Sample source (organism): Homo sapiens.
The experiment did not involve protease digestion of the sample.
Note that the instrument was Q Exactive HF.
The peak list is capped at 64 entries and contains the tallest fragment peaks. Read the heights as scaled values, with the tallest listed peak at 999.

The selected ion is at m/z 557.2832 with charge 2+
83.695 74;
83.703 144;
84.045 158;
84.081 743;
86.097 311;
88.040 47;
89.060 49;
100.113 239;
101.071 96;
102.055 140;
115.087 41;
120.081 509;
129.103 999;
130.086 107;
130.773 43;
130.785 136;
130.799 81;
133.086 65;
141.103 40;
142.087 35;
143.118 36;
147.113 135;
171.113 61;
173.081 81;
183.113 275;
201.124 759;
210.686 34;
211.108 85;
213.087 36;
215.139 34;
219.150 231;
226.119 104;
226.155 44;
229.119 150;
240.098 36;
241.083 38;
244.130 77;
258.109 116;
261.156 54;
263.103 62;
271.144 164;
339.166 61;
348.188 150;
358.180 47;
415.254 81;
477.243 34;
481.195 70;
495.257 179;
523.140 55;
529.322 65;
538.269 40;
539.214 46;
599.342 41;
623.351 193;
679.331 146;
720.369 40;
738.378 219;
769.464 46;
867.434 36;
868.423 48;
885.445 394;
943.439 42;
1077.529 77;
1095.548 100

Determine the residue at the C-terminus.
Lysine (K)

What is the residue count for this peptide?
9 amino acid residues.

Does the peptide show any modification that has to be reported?
Negative.

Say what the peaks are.
147.11 -> y1 | 261.16 -> y2 | 348.19 -> y3 | 495.26 -> y4 | 623.35 -> y5 | 738.38 -> y6 | 885.45 -> y7 | 229.12 -> b2 | 129.10 -> y1-H2O | 130.09 -> y1-NH3 | 244.13 -> y2-NH3 | 477.24 -> y4-H2O | 720.37 -> y6-H2O | 867.43 -> y7-H2O | 868.42 -> y7-NH3 | 211.11 -> b2-H2O | 358.18 -> b3-H2O | 102.06 -> a1 | 201.12 -> a2 | 538.27 -> int. FDKF | 84.05 -> imm. E-H2O | 84.08 -> imm. K-NH3 | 88.04 -> imm. D | 120.08 -> imm. F

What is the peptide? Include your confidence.
1) EVFDKFSNK - near certain